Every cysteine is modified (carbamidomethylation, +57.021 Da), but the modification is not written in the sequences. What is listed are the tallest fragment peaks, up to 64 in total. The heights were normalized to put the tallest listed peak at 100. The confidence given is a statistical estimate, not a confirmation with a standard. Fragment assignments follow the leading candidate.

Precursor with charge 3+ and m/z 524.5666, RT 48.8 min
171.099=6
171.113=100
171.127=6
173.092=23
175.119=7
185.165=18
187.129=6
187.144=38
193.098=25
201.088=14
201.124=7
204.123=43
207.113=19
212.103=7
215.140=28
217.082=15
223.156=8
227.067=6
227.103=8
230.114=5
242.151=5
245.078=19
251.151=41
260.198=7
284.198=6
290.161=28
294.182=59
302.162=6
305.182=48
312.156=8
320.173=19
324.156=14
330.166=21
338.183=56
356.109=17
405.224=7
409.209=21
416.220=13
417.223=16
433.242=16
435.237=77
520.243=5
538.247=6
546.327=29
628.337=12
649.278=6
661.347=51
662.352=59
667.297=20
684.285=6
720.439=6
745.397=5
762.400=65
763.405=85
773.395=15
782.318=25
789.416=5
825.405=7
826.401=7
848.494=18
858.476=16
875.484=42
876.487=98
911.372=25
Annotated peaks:
294.182  y2+
409.209  y3+
538.247  y4+
667.297  y5+
782.318  y6+
911.372  y7+
251.151  b2+
338.183  b3+
435.237  b4+
520.243  y4-H2O+
649.278  y5-H2O+
320.173  b3-H2O+
417.223  b4-H2O+
223.156  a2+
324.156  int(PPE)
Ranking:
1) HLSPPEEDEEDFK 0.99
PTMs: none; Calculated monoisotopic mass: 1570.6787 Da; Mass error: -0.5 ppm; Intensity explained: 27%; Backbone bonds with an ion: 9 of 12; From protein: Uncharacterized protein (THAPSDRAFT_4819, B8C0D8); Location: 203-215; Residues whose order the peaks leave open: H1-L2, P5-E6, F12-K13

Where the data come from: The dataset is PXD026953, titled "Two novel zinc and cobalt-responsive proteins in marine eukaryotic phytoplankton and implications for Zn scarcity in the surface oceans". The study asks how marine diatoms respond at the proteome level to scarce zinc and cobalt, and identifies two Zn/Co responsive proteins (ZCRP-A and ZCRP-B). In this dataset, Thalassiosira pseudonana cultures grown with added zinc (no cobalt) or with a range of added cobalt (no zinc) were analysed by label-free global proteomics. Digest: trypsin. Acquired on Q Exactive.